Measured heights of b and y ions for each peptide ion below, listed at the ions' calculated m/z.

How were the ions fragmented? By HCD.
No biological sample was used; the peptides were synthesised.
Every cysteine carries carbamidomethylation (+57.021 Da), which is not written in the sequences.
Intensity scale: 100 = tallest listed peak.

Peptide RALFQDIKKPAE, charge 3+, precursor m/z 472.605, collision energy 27
148.0604: 26 y1
219.0975: 4 y2
228.1455: 3 b2
244.6526: 3 b4++
286.6738: 6 y5++
308.6819: 9 b5++
316.1503: 21 y3
341.2296: 37 b3
343.2158: 100 y6++
366.1954: 5 b6++
400.7292: 8 y7++
444.2453: 18 y4
464.7585: 3 y8++
488.2980: 36 b4
550.8324: 6 b9++
572.3402: 24 y5
599.3588: 2 b10++
616.3566: 6 b5
630.3533: 1 y11++
634.8773: 11 b11++
685.4243: 4 y6
731.3835: 41 b6
800.4512: 8 y7
844.4676: 4 b7
972.5625: 2 b8

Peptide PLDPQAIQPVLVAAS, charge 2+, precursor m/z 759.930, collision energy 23
177.0870: 13 y2
248.1241: 16 y3
326.1711: 16 b3
347.1925: 16 y4
460.2766: 10 y5
551.2824: 6 b5
622.3195: 19 b6
656.3978: 45 y7
735.4036: 100 b7
784.4564: 42 y8
863.4622: 81 b8
897.5404: 3 y9
1059.5834: 39 b10
1172.6674: 52 b11
1271.7358: 29 b12
1342.7729: 6 b13

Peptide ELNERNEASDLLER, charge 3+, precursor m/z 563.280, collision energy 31
175.1190: 13 y1
209.1264: 2 y3++
243.1339: 9 b2
265.6685: 4 y4++
304.1616: 17 y2
366.6980: 2 y6++
417.2456: 49 y3
443.2067: 4 b7++
478.7253: 1 b8++
530.3297: 43 y4
601.8098: 13 y10++
642.3206: 1 b5
645.3566: 43 y5
666.3311: 18 y11++
723.3526: 100 y12++
732.3887: 88 y6
779.8947: 9 y13++
803.4258: 21 y7
885.4061: 4 b7
932.4683: 2 y8
956.4432: 3 b8
1046.5112: 1 y9
1158.5022: 3 b10
1271.5862: 1 b11

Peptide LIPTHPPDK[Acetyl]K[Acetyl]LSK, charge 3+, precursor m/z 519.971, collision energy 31
147.1128: 3 y1
227.1754: 17 b2
234.1448: 7 y2
347.2289: 2 y3
450.2635: 3 y7++
498.7899: 40 y8++
517.3344: 2 y4
567.3193: 32 y9++
617.8431: 9 y10++
666.3695: 100 y11++
687.4399: 6 y5
722.9116: 2 y12++
802.4669: 2 y6
899.5197: 12 y7
996.5724: 91 y8
1133.6313: 2 y9

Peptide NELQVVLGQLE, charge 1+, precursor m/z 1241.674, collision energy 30
244.0928: 47 b2
357.1768: 58 b3
485.2354: 67 b4
584.3038: 100 b5
658.3770: 13 y6
683.3723: 59 b6
796.4564: 14 b7
981.5364: 12 b9

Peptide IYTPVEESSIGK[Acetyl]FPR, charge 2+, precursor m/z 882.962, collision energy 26
175.1190: 2 y1
272.1717: 13 y2
277.1547: 32 b2
378.2024: 18 b3
419.2401: 16 y3
574.3235: 2 b5
589.3456: 5 y4
596.3038: 1 y10++
645.8381: 1 y11++
646.3671: 34 y5
694.3644: 100 y12++
703.3661: 2 b6
744.8883: 49 y13++
759.4512: 10 y6
832.4087: 2 b7
846.4832: 13 y7
933.5153: 27 y8
1062.5579: 24 y9
1191.6005: 37 y10
1290.6688: 9 y11
1387.7216: 53 y12
1488.7693: 11 y13

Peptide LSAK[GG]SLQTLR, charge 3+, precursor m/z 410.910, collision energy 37
175.1190: 51 y1
201.1234: 19 b2
288.2030: 17 y2
389.2507: 58 y3
514.2984: 5 b4
517.3093: 73 y4
601.3304: 5 b5
630.3933: 33 y5
717.4254: 100 y6
959.5632: 9 y7

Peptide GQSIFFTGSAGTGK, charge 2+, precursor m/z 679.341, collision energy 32
147.1128: 3 y1
186.0873: 45 b2
204.1343: 7 y2
273.1194: 37 b3
305.1819: 7 y3
362.2034: 19 y4
386.2034: 3 b4
433.2405: 15 y5
520.2725: 11 y6
577.2940: 33 y7
678.3417: 51 y8
781.3879: 1 b7
825.4101: 62 y9
972.4785: 100 y10
1085.5626: 18 y11
1172.5946: 31 y12

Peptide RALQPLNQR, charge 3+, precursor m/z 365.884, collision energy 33
175.1190: 64 y1
228.1455: 36 b2
235.1477: 4 b4++
303.1775: 13 y2
314.1823: 9 y5++
341.2296: 100 b3
417.2205: 96 y3
469.2881: 98 b4
530.3045: 48 y4
627.3573: 72 y5

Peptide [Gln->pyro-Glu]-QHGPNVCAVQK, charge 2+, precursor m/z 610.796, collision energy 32
147.1128: 24 y1
249.0982: 100 b2
275.1714: 28 y2
306.1197: 55 b3
308.6455: 2 b6++
374.2398: 12 y3
388.6609: 3 b7++
403.1725: 3 b4
424.1794: 3 b8++
445.2769: 15 y4
458.2395: 7 y8++
486.7502: 4 y9++
517.2154: 28 b5
555.2797: 3 y10++
605.3076: 38 y5
616.2838: 42 b6
704.3760: 14 y6
776.3145: 18 b7
818.4189: 9 y7
847.3516: 37 b8
915.4717: 29 y8
946.4200: 25 b9
972.4931: 51 y9
1074.4785: 8 b10